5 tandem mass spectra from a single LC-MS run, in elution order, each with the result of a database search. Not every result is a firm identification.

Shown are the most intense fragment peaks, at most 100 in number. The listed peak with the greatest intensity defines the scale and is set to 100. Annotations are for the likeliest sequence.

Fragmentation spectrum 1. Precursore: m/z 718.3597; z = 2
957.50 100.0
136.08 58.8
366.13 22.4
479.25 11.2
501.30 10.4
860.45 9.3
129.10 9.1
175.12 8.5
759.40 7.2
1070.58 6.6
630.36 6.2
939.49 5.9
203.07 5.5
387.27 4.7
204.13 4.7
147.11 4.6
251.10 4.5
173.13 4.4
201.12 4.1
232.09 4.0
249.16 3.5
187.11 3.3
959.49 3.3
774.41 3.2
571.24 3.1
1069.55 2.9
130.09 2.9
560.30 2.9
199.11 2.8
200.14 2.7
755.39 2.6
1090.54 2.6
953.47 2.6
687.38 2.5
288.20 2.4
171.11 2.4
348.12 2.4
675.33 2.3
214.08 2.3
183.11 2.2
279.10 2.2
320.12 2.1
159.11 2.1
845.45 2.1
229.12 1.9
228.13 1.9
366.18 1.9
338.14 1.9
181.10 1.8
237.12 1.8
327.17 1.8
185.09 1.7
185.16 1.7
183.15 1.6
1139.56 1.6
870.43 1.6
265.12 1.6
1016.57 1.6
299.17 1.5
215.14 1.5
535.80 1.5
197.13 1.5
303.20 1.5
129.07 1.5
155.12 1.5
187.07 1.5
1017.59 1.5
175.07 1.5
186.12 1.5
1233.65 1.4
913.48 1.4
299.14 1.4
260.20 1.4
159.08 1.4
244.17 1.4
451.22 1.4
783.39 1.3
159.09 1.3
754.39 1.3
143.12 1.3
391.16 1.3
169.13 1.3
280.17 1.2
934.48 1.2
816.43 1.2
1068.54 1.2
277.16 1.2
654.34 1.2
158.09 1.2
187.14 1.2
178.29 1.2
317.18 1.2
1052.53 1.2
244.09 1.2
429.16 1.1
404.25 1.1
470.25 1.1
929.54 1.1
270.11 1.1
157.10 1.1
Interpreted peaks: 136.08 (Y immonium); 158.09 (y1-NH3); 171.11 (int. PT-CO); 175.07 (a2); 175.12 (y1); 181.10 (int. PT-H2O); 199.11 (int. PT); 203.07 (b2); 244.09 (int. QD); 249.16 (int. YL-CO); 251.10 (int. DY-CO); 277.16 (int. YL); 279.10 (int. DY); 288.20 (y2); 338.14 (a3); 348.12 (b3-H2O); 366.13 (b3); 387.27 (y3); 470.25 (y8-H2O(2+)); 479.25 (y8(2+)); 535.80 (y9(2+)); 571.24 (int. PTQ(+0.98)QD); 630.36 (y5); 759.40 (y6); 860.45 (y7); 939.49 (y8-H2O); 957.50 (y8); 1070.58 (y9); 1233.65 (y10)
Possible sequences:
- SDYLPTQ(+0.98)QDVLR (confidence 50%)
- SDYIPTQ(+0.98)QDVLR (confidence 50%)
Neutral mass: 1434.705 Da

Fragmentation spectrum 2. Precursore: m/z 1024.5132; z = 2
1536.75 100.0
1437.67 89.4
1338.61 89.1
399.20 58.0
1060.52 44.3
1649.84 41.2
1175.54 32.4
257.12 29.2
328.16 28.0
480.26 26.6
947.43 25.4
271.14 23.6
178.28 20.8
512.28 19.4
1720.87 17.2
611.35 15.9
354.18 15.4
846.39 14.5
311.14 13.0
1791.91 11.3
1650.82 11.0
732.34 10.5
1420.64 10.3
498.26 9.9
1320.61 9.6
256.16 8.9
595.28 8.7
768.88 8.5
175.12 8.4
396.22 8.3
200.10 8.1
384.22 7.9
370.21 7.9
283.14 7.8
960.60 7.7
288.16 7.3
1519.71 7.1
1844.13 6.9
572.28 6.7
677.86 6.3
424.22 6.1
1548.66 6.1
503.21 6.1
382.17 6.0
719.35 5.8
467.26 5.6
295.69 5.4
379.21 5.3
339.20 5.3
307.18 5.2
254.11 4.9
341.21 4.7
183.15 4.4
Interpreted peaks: 175.12 (y1); 200.10 (int. AQ); 257.12 (b3); 271.14 (int. AQA); 311.14 (b4-NH3); 328.16 (b4); 382.17 (b5-NH3); 399.20 (b5); 512.28 (b6); 611.35 (b7); 719.35 (y12(2+)); 732.34 (y6); 768.88 (y13(2+)); 846.39 (y7); 947.43 (y8); 1060.52 (y9); 1175.54 (y10); 1320.61 (y11-H2O); 1338.61 (y11); 1420.64 (y12-NH3); 1437.67 (y12); 1519.71 (y13-NH3); 1536.75 (y13); 1649.84 (y14); 1720.87 (y15); 1791.91 (y16)
Possible sequences:
- GAQAAIVVYDITNTDTFAR and a sodium ion in place of a proton (+21.982 Da), position not fixed by the fragments (confidence 90%)
Neutral mass: 2047.012 Da

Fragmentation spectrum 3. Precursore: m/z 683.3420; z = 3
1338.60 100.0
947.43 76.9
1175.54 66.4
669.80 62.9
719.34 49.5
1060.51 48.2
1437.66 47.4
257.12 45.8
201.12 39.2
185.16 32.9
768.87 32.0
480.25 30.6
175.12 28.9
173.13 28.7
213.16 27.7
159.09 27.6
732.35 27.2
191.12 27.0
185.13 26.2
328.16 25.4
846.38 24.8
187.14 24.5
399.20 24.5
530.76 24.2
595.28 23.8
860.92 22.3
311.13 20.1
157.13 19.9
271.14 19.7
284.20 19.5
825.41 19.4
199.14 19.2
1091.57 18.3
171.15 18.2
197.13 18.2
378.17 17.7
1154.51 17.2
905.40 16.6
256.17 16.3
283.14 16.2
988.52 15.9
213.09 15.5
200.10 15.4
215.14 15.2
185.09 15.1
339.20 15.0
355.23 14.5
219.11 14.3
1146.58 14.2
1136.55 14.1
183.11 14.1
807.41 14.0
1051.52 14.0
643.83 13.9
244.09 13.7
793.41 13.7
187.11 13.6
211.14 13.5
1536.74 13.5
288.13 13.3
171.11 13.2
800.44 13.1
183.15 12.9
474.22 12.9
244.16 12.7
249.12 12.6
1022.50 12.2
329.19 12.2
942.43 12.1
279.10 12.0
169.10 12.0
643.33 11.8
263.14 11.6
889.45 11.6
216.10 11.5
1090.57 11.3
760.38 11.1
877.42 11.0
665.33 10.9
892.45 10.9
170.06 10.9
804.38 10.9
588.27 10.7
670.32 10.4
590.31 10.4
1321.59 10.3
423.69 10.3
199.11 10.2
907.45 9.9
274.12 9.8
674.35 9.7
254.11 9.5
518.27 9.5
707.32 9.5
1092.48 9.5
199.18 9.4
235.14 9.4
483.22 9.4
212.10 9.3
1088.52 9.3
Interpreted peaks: 171.15 (int. VV-CO); 175.12 (y1); 199.14 (int. VV); 216.10 (int. TN); 256.17 (int. AAI); 257.12 (b3); 271.14 (int. AQA); 279.10 (int. YD); 284.20 (int. AIV); 311.13 (b4-NH3); 328.16 (b4); 355.23 (int. AAIV); 378.17 (int. VYD); 399.20 (b5); 423.69 (y7(2+)); 474.22 (y8(2+)); 530.76 (y9(2+)); 588.27 (y10(2+)); 669.80 (y11(2+)); 719.34 (y12(2+)); 732.35 (y6); 768.87 (y13(2+)); 825.41 (y14(2+)); 846.38 (y7); 860.92 (y15(2+)); 947.43 (y8); 988.52 (b10); 1060.51 (y9); 1175.54 (y10); 1321.59 (y11-NH3); 1338.60 (y11); 1437.66 (y12); 1536.74 (y13)
Possible sequences:
- GAQAAIVVYDITNTDTFAR plus a sodium ion in place of a proton (+21.982 Da), site not determined (confidence 90%)
Neutral mass: 2047.004 Da

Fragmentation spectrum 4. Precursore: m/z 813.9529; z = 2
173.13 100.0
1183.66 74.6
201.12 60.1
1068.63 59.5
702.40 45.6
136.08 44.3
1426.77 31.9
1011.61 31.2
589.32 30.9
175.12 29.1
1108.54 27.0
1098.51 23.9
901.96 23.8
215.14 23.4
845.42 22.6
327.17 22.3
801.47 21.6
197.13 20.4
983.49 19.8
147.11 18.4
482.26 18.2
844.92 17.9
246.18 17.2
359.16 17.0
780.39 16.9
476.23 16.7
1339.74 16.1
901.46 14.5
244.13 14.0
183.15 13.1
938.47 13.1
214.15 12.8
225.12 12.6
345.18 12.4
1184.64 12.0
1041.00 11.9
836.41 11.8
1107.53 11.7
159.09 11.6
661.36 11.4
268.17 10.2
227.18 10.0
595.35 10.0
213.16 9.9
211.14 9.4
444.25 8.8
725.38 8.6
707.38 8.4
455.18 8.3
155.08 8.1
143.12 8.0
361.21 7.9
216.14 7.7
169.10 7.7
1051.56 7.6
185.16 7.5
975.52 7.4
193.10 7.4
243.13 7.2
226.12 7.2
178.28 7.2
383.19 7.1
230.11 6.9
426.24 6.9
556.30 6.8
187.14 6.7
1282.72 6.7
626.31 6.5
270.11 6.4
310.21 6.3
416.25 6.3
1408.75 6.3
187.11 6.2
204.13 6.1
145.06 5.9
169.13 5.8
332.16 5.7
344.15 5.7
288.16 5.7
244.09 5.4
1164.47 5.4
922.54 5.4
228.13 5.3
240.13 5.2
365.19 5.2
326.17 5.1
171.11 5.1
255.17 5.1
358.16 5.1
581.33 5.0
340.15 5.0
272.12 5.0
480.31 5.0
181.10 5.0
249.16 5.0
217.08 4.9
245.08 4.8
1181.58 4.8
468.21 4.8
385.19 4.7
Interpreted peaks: 145.06 (int. SG); 147.11 (y1); 155.08 (int. GP); 169.10 (int. VS-H2O); 173.13 (a2); 183.15 (int. PL-CO); 185.16 (int. LV-CO); 187.11 (int. VS); 201.12 (b2); 211.14 (int. PL); 213.16 (int. LV); 226.12 (int. VSG-H2O); 227.18 (int. IL); 244.13 (int. VSG); 246.18 (y2); 268.17 (int. GPL); 270.11 (int. N(+0.98)GP); 272.12 (int. GVN(+0.98)); 288.16 (b3); 310.21 (int. PLV); 327.17 (b4-H2O); 344.15 (int. LDN(+0.98)); 345.18 (b4); 359.16 (int. SGVN(+0.98)); 361.21 (y3); 383.19 (int. N(+0.98)GPL); 416.25 (a5); 426.24 (b5-H2O); 444.25 (b5); 476.23 (y4); 589.32 (y5); 702.40 (y6); 801.47 (y7); 1011.61 (y9); 1068.63 (y10); 1183.66 (y11); 1282.72 (y12); 1339.74 (y13); 1426.77 (y14)
Possible sequences:
- TVSGVN(+0.98)GPLVILDN(+0.98)VK (confidence 99%)
Backbone bonds with an ion: 13 of 15; Neutral mass: 1625.891 Da

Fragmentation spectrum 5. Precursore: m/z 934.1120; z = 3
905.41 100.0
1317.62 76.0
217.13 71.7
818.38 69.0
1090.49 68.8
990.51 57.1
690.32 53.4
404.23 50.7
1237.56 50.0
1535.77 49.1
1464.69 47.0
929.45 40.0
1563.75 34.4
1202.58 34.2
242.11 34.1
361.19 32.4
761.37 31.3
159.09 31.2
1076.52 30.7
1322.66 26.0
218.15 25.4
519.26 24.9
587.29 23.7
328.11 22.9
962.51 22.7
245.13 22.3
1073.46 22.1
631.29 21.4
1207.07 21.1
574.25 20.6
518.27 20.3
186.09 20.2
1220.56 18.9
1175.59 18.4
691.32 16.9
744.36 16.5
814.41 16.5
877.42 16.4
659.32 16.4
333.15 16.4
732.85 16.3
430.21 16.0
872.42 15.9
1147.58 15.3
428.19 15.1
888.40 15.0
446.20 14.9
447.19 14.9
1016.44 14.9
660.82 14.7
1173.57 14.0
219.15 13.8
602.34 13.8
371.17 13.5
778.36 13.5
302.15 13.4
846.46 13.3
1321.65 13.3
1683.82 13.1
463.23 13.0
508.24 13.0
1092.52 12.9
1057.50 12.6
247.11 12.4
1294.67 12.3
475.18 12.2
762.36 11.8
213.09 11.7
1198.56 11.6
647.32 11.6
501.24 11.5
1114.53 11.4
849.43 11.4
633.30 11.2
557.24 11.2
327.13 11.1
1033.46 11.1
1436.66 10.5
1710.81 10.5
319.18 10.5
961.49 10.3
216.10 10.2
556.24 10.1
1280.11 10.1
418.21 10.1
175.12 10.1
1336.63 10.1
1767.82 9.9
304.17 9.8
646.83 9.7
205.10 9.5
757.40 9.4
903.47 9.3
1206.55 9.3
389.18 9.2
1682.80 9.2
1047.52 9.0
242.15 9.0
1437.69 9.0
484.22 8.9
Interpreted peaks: 159.09 (W immonium); 186.09 (int. GQ); 205.10 (int. FG); 213.09 (int. PD); 216.10 (int. QS); 217.13 (int. PF-CO); 218.15 (y2); 242.11 (b3); 242.15 (int. QI); 245.13 (int. PF); 302.15 (int. GPF); 304.17 (int. FR); 328.11 (int. PDN(+0.98)); 333.15 (int. FGQ); 361.19 (a4); 371.17 (b4-H2O); 389.18 (b4); 404.23 (y3); 418.21 (a5); 428.19 (b5-H2O); 430.21 (int. PFGQ); 446.20 (b5); 475.18 (int. PDN(+0.98)F); 484.22 (int. RPDN(+0.98)); 501.24 (y4-NH3); 508.24 (y10-H2O(2+)); 518.27 (y4); 557.24 (b6-NH3); 574.25 (b6); 633.30 (y5); 659.32 (b12(2+)); 690.32 (y6); 732.85 (b13(2+)); 761.37 (y7); 818.38 (y8); 888.40 (y9-NH3); 905.41 (y9); 990.51 (b9); 1016.44 (y10-NH3); 1033.46 (y10); 1057.50 (y19(2+)); 1073.46 (y11-NH3); 1090.49 (y11); 1202.58 (b11); 1206.55 (y22(2+)); 1220.56 (y12-NH3); 1237.56 (y12); 1280.11 (y23(2+)); 1317.62 (b12); 1336.63 (y13); 1464.69 (b13); 1535.77 (a14); 1563.75 (b14); 1710.81 (b15); 1767.82 (b16)
Possible sequences:
- SGPFGQIFRPDN(+0.98)FVFGQSGAGN(+0.98)NWAK (confidence 50%)
- SGPFGQIFRPDN(+0.98)FVFGQSGAGNN(+0.98)WAK (confidence 50%)
Neutral mass: 2799.314 Da

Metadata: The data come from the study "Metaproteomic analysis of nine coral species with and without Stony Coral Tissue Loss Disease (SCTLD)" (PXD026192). Sample conditions: organism: Dichocoenia stokesii; material: coral nubbin (tissue with skeleton). Peptides were generated by digestion with trypsin. Spectra from Orbitrap Fusion Lumos.